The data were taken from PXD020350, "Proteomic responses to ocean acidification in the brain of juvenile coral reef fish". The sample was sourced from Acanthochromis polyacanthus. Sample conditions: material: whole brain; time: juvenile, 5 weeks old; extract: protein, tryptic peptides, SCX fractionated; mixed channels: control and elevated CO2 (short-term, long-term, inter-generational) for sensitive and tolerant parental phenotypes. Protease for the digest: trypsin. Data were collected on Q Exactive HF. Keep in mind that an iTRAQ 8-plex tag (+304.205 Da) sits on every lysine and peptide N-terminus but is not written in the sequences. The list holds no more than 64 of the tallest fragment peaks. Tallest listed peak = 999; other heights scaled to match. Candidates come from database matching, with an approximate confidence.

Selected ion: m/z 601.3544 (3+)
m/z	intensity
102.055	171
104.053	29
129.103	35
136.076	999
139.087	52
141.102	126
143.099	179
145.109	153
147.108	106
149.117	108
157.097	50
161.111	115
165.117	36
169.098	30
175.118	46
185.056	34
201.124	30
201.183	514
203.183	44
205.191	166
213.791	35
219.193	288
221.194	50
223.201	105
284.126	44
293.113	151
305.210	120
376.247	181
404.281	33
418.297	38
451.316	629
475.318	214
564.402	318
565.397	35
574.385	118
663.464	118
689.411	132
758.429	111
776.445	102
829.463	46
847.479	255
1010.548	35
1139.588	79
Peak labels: 451.316 y1 +K | 564.402 y2 +I | 663.464 y3 +V | 376.247 b1 +A | 475.318 b2 +V | 574.385 b3 +V | 689.411 b4 +D | 776.445 b5 +S | 847.479 b6 +A | 1010.548 b7 +Y | 1139.588 b8 +E | 758.429 b5-H2O | 829.463 b6-H2O | 293.113 internal YE | 102.055 immonium E | 136.076 immonium Y | 305.210 tag ion
Possible sequences:
* AVVDSAYEVIK (99%)
Modifications: only the fixed ones | Elemental formula: C68[13C]14H136N18[15N]2O24 | Monoisotopic mass: 1801.0447 Da | Mass error: -1.8 ppm | Matched intensity: 60% | Backbone bonds with an ion: 10 of 10 | Neutral mass: 1801.041 Da | Order taken from the database: none